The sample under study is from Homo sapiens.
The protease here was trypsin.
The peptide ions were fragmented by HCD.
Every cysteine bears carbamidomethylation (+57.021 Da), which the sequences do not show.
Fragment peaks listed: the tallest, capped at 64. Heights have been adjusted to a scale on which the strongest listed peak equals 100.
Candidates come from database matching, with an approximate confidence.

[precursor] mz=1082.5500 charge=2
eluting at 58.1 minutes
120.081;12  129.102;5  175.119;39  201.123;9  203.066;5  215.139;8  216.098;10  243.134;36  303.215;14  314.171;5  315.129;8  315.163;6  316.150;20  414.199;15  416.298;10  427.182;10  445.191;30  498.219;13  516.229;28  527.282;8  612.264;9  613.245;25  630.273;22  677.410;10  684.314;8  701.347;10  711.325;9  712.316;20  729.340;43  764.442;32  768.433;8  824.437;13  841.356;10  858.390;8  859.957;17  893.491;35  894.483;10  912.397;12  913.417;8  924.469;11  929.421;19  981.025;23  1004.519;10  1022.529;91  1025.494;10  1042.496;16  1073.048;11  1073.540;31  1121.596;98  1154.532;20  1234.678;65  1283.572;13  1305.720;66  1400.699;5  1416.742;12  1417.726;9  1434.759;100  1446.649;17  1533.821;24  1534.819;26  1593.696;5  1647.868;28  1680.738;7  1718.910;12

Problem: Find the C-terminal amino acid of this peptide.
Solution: Arginine (R).

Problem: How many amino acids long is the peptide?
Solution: The peptide has 19 residues.

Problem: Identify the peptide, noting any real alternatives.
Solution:
1. SDLEANVEALVEESSFLRR, probability 0.99

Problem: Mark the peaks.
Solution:
m/z 120.081: immonium F
m/z 175.119: y1
m/z 203.066: b2
m/z 314.171: int LEA
m/z 315.129: int EAN
m/z 316.150: b3
m/z 414.199: int EANV
m/z 427.182: b4-H2O
m/z 445.191: b4
m/z 498.219: b5-H2O
m/z 516.229: b5
m/z 612.264: b6-H2O
m/z 613.245: b6-NH3
m/z 630.273: b6
m/z 701.347: a7
m/z 711.325: b7-H2O
m/z 712.316: b7-NH3
m/z 729.340: b7
m/z 841.356: b8-NH3
m/z 858.390: b8
m/z 894.483: y7
m/z 912.397: b9-NH3
m/z 929.421: b9
m/z 1042.496: b10
m/z 1073.540: prec-H2O++
m/z 1417.726: y12-H2O
m/z 1534.819: y13

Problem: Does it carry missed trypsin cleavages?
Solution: Total missed: 1 (after R18).

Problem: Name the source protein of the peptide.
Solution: Keratin, type II cuticular Hb5 (KRT85, P78386), residues 240 to 258.

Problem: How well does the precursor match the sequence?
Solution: Using the theoretical m/z of 1082.5477, one obtains an error of +2.2 ppm.

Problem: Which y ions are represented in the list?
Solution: y1, y7 and y13.